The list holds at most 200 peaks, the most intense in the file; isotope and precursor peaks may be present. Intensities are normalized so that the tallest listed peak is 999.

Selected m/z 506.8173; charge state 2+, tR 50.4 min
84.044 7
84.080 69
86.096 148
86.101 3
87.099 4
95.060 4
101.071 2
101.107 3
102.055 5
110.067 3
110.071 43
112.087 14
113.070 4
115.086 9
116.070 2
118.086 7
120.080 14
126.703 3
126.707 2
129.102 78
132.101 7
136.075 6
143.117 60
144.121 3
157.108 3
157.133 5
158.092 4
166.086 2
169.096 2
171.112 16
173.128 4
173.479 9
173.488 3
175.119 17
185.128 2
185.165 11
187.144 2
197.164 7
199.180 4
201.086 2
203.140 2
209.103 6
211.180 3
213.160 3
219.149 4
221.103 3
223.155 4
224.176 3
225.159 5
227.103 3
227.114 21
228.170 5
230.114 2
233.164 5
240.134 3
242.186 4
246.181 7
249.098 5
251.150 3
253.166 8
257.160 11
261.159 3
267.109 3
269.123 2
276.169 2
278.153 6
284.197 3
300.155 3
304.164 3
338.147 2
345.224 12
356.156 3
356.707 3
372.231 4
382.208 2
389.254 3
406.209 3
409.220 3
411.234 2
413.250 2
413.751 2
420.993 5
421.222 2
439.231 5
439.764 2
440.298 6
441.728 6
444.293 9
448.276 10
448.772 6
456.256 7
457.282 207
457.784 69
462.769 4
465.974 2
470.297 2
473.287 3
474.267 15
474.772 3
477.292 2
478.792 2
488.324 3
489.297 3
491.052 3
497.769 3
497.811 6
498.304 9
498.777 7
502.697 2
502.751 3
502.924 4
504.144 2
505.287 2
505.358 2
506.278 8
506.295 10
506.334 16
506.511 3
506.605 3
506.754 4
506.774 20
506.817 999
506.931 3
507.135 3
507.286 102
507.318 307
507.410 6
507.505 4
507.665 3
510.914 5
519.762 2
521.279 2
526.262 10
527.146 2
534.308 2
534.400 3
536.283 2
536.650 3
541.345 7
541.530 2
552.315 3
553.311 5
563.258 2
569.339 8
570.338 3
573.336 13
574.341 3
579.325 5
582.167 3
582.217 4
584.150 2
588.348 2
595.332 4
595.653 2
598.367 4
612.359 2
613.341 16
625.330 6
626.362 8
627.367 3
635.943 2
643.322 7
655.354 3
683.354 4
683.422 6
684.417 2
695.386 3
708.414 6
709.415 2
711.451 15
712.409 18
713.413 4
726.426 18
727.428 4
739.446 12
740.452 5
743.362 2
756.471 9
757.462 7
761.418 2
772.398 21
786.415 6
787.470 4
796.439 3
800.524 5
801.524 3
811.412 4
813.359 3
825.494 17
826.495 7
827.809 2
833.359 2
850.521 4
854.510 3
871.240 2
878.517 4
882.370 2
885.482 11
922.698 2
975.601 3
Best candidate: GLIREGLRV - 0.99
Modifications: none
Molecular formula: C44H81N15O12
Monoisotopic mass: 1011.6189 Da
Matched intensity: 48%
Cleavages seen: 7 of 8
From protein: BCL-6 corepressor (BCOR, Q6W2J9)
Position in protein: 76-84
Species: Homo sapiens
Order taken from the database: G1-L2
Peak annotations: 118.086 [y(1)], 444.293 [y(4)], 573.336 [y(5)], 171.112 [b(2)], 284.197 [b(3)], 440.298 [b(4)], 569.339 [b(5)], 626.362 [b(6)], 739.446 [b(7)], 448.276 [b(8)^2+], 257.160 [y(2)-NH3], 712.409 [y(6)-NH3], 356.707 [y(6)-NH3^2+], 825.494 [y(7)-NH3], 413.250 [y(7)-NH3^2+], 552.315 [b(5)-NH3], 276.169 [b(5)-H2O^2+], 878.517 [b(8)-NH3], 439.764 [b(8)-NH3^2+], 143.117 [a(2)], 541.345 [a(5)], 598.367 [a(6)], 711.451 [a(7)], 497.811 [precursor-H2O^2+], 498.304 [precursor-NH3^2+], 506.817 [precursor^2+], 300.155 [internal-EGL], 456.256 [internal-IREG], 84.044 [Imm-E-H2O], 86.096 [Imm-L/I], 102.055 [Imm-E], 112.087 [Imm-R-NH3], 87.099 [Imm-L/I iso1], 144.121 [a(2) iso1], 413.751 [y(7)-NH3^2+ iso1], 570.338 [b(5) iso1], 574.341 [y(5) iso1], 627.367 [b(6) iso1], 713.413 [y(6)-NH3 iso1], 740.452 [b(7) iso1], 826.495 [y(7)-NH3 iso1]
Likely interfering peptide: KLFVGLEHA, charge 2, m/z 507.29; its peaks: 227.114 [y(2)], 242.186 [b(2)], 356.156 [y(3)], 389.254 [b(3)], 488.324 [b(4)], 526.262 [y(5)], 625.330 [y(6)], 772.398 [y(7)], 787.470 [b(7)], 885.482 [y(8)]

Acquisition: Derived from Homo sapiens. The sample: run type: fraction series; strain: SK-N-MC expressing HLA-A*02:01; material: cells; health: Ewing sarcoma; treatment: interferon gamma; dose: 100 IU/mL; time: 24 h; extract: HLA class I peptides (bb7.2 immunoprecipitation); fraction: 10. Was there a digestion step? No, the peptides were measured without protease treatment. Fragmentation by HCD; spectra measured on Orbitrap Fusion.